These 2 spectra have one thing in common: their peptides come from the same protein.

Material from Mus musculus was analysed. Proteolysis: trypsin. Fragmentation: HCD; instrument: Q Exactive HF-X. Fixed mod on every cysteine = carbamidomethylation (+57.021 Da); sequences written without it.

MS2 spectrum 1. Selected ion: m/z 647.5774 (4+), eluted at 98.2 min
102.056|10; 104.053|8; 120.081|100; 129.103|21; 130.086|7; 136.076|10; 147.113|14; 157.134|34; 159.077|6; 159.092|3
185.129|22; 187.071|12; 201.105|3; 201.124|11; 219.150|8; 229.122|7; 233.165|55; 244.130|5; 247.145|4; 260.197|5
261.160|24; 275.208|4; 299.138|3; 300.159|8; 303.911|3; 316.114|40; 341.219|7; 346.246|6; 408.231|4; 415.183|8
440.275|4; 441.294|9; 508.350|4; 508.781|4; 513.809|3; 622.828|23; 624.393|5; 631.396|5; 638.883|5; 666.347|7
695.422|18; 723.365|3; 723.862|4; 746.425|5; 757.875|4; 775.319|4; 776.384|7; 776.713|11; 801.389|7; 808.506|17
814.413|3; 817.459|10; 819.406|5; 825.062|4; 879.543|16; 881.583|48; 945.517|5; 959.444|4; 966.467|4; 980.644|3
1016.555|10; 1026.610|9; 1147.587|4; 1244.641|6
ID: FLFVDKNFMNSPMAQADWVAKK
Estimated confidence: secure
Lower-ranked matches: none found
Peak labels:
y1: 147.113
y2: 275.208
y3: 346.246
y5: 631.396
y6: 746.425
y7: 817.459
y8: 945.517
y9: 1016.555
y9^2: 508.781
y10: 1147.587
y11: 1244.641
y11^2: 622.828
y12^2: 666.347
y13^2: 723.365
y20^3: 776.384
b2: 261.160
b3: 408.231
y1-18: 129.103
y1-17: 130.086
a2: 233.165
AD-28 internal: 159.077
AD internal: 187.071
FV-28 internal: 219.150
DK internal: 244.130
FV internal: 247.145
NSP internal: 299.138
Imm-M: 104.053
Imm-F: 120.081
Imm-W: 159.092
y13^2+i: 723.862
y20^3+i: 776.713

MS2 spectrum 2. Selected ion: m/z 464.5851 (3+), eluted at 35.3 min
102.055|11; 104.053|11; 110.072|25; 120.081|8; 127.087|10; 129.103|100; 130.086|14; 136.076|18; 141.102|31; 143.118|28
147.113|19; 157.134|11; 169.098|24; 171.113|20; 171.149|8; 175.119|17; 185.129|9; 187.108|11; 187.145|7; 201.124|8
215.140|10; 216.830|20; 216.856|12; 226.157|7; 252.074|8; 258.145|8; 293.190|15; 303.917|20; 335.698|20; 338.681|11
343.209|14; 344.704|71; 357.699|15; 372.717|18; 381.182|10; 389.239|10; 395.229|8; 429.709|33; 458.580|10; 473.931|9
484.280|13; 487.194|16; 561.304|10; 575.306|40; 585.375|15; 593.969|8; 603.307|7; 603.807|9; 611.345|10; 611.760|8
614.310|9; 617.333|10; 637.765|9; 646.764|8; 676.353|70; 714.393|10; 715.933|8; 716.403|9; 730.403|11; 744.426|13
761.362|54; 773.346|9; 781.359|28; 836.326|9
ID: GKKDSSITGELEK
Estimated confidence: secure
Lower-ranked matches: none found
Peak labels:
y1: 147.113
y3: 389.239
y5: 575.306
y6: 676.353
y6^2: 338.681
y7^2: 395.229
y11^2: 603.807
b6: 603.307
b7: 716.403
y1-18: 129.103
y1-17: 130.086
y2-18: 258.145
b2-17: 169.098
b12-18^2: 614.310
p-18^3: 458.580
Imm-E: 102.055

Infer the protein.
Myosin-11 (Myh11, O08638).